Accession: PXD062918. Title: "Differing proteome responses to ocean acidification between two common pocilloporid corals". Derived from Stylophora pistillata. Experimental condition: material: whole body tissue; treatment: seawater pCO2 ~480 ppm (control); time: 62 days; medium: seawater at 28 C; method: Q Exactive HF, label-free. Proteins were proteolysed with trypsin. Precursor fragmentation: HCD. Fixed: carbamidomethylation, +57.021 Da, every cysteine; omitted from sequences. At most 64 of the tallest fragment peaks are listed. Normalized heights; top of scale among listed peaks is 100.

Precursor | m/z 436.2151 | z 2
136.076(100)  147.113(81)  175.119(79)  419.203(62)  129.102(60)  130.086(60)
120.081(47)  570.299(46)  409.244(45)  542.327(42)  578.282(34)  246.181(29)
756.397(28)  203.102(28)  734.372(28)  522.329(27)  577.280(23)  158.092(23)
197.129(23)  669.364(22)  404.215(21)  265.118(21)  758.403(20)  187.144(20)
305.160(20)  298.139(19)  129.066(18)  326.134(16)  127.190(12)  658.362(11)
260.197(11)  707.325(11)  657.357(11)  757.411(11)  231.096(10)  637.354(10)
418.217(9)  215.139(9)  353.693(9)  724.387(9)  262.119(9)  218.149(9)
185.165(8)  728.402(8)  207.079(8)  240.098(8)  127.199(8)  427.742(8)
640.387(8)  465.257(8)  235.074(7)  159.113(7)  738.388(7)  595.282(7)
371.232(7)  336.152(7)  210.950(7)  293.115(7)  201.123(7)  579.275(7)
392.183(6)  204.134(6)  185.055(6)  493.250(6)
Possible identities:
* M(ox)SDIYVK - very high
Chemical formula: C38H62N8O13S | Monoisotopic mass: 870.4157 Da | Precursor error: -0.1 ppm | Matched intensity: 35% | Bond coverage: 6 of 6 | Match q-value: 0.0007 | Precursor neutral mass: 870.416 Da | Stretches of unproven order: none
Annotation: 147.113 -> y1; 246.181 -> y2; 409.244 -> y3; 522.329 -> y4; 637.354 -> y5; 724.387 -> y6; 235.074 -> b2; 129.102 -> y1-H2O; 130.086 -> y1-NH3; 353.693 -> y6-H2O^2; 207.079 -> a2; 404.215 -> precursor-CH4SO^2; 392.183 -> int. DIY; 136.076 -> imm Y